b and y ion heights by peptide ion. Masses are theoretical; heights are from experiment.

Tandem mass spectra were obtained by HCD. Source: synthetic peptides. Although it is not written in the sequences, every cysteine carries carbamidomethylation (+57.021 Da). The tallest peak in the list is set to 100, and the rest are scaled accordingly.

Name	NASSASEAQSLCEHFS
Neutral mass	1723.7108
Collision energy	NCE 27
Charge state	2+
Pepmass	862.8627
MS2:
186.087;76 [b2]|253.118;3 [y2]|
273.119;18 [b3]|360.151;7 [b4]|
390.177;25 [y3]|431.188;12 [b5]|
518.221;8 [b6]|519.220;12 [y4]|
604.256;2 [y10++]|647.263;8 [b7]|
647.772;4 [y11++]|679.250;60 [y5]|
718.300;13 [b8]|726.807;2 [y13++]|
736.807;3 [b14++]|770.323;8 [y14++]|
792.334;28 [y6]|805.841;2 [y15++]|
810.341;1 [b15++]|846.359;7 [b9]|
879.367;87 [y7]|933.391;3 [b10]|
1007.425;41 [y8]|1046.475;2 [b11]|
1078.462;89 [y9]|1207.505;45 [y10]|
1294.537;100 [y11]|1365.574;45 [y12]|
1452.606;49 [y13]|1539.638;36 [y14]
$$$$

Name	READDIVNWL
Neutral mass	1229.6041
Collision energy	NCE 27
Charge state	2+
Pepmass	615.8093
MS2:
132.102;2 [y1]|286.151;1 [b2]|
318.181;18 [y2]|350.667;2 [b6++]|
357.188;1 [b3]|400.201;7 [b7++]|
432.224;6 [y3]|457.222;3 [b8++]|
472.215;2 [b4]|531.293;1 [y4]|
550.262;12 [b9++]|587.242;10 [b5]|
700.326;36 [b6]|799.394;48 [b7]|
913.437;100 [b8]|1099.517;6 [b9]
$$$$

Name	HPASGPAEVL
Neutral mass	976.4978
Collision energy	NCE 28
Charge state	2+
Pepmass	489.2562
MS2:
132.102;14 [y1]|231.170;17 [y2]|
235.119;7 [b2]|274.135;9 [b6++]|
306.156;1 [b3]|309.653;7 [b7++]|
374.175;11 [b8++]|393.188;1 [b4]|
423.709;1 [b9++]|450.210;11 [b5]|
547.262;1 [b6]|618.299;21 [b7]|
747.342;100 [b8]|846.410;17 [b9]
$$$$

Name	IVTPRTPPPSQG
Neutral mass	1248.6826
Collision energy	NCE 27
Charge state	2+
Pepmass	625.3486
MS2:
204.098;30 [y2]|213.160;82 [b2]|
314.207;37 [b3]|383.235;11 [b7++]|
388.183;10 [y4]|431.761;28 [b8++]|
468.749;30 [y9++]|480.287;6 [b9++]|
485.235;18 [y5]|519.272;45 [y10++]|
523.803;6 [b10++]|567.361;4 [b5]|
568.807;3 [y11++]|582.288;30 [y6]|
587.833;9 [b11++]|668.409;31 [b6]|
683.336;2 [y7]|765.462;5 [b7]|
839.437;3 [y8]|862.515;10 [b8]|
936.490;94 [y9]|1037.537;100 [y10]|
1046.599;53 [b10]|1136.606;7 [y11]
$$$$

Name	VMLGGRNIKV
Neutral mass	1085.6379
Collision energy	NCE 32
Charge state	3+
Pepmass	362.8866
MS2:
118.086;9 [y1]|231.116;9 [b2]|
246.181;17 [y2]|359.265;1 [y3]|
372.230;10 [y7++]|428.772;13 [y8++]|
485.287;2 [b9++]|494.292;4 [y9++]|
686.431;8 [y6]|743.452;100 [y7]|
856.536;30 [y8]
$$$$

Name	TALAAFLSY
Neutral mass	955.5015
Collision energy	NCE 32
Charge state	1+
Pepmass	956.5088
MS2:
173.092;42 [b2]|182.081;9 [y1]|
269.113;42 [y2]|286.176;94 [b3]|
357.213;86 [b4]|382.197;8 [y3]|
428.250;100 [b5]|575.319;52 [b6]|
600.303;1 [y5]|688.403;7 [b7]|
775.435;1 [b8]
$$$$